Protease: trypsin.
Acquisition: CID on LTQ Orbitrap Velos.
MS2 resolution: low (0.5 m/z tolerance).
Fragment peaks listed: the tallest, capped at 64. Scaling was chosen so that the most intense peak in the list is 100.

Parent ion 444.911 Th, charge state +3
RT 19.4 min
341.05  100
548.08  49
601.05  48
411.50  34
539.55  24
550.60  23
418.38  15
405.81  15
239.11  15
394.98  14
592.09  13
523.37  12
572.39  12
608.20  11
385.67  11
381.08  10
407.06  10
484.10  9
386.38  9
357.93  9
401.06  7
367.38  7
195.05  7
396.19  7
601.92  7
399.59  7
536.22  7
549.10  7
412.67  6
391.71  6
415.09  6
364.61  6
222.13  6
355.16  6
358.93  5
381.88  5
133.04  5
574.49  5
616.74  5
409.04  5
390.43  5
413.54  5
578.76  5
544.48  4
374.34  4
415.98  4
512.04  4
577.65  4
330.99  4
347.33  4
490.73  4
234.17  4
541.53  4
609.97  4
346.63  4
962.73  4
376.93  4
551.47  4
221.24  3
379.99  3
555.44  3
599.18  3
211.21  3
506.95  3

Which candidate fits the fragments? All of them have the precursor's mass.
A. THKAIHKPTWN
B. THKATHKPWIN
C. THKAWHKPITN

C - THKAWHKPITN.

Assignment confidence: near certain, 99%
Ions assigned:
133.04	y1
234.17	y2
347.33	y3
572.39	y5
484.10	y8^2
548.08	y9^2
411.50	y10^3
239.11	b2
381.08	b6^2
550.60	b9^2
601.05	b10^2
592.09	b10-H2O^2
211.21	a2